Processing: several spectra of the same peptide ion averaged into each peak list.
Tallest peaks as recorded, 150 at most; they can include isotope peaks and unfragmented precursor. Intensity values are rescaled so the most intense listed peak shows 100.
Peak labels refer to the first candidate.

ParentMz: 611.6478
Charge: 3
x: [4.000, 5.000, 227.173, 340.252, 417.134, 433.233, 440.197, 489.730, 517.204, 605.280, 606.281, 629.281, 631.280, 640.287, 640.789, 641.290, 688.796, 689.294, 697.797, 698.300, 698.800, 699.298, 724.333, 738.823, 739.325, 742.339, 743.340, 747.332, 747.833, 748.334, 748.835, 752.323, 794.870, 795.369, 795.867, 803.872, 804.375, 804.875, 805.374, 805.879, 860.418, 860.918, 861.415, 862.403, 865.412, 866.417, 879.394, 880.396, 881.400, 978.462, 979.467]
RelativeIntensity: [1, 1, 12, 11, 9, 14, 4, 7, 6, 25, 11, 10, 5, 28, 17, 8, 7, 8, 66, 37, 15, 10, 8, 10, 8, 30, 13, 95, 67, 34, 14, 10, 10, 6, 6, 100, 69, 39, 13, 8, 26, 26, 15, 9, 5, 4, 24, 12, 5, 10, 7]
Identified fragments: b2 at 227.173, b3 at 340.252, int(DWD) at 417.134, y4 at 433.233, y8^2 at 440.197, y9^2 at 489.730, y6 at 605.280, y6+i at 606.281, y11-H2O^2 at 631.280, y11^2 at 640.287, y11^2+i at 640.789, y11^2+2i at 641.290, y12-H2O^2 at 688.796, y12-NH3^2 at 689.294, y12^2 at 697.797, y12^2+i at 698.300, y12^2+2i at 698.800, y12^2+3i at 699.298, y7-H2O at 724.333, y13-NH3^2 at 738.823, y13-NH3^2+i at 739.325, y7 at 742.339, y7+i at 743.340, y13^2 at 747.332, y13^2+i at 747.833, y13^2+2i at 748.334, y13^2+3i at 748.835, y14-H2O^2 at 794.870, y14-H2O^2+i at 795.369, y14-H2O^2+2i at 795.867, y14^2 at 803.872, y14^2+i at 804.375, y14^2+2i at 804.875, y14^2+3i at 805.374, y15^2 at 860.418, y15^2+i at 860.918, y15^2+2i at 861.415, y8 at 879.394, y8+i at 880.396, y8+2i at 881.400, y9 at 978.462, y9+i at 979.467
Call: ILIVDWDVHHGN(deam)GTQK (prob. 98%)
Modifications: deamidation on N12
Elemental formula: C82H125N23O25
Monoisotopic mass: 1831.9217 Da
Residues the ladder does not order: W6-D7, G11-N12, G13-K16

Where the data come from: The sample analysed here came from Zea mays. Note that fragmentation was by CID.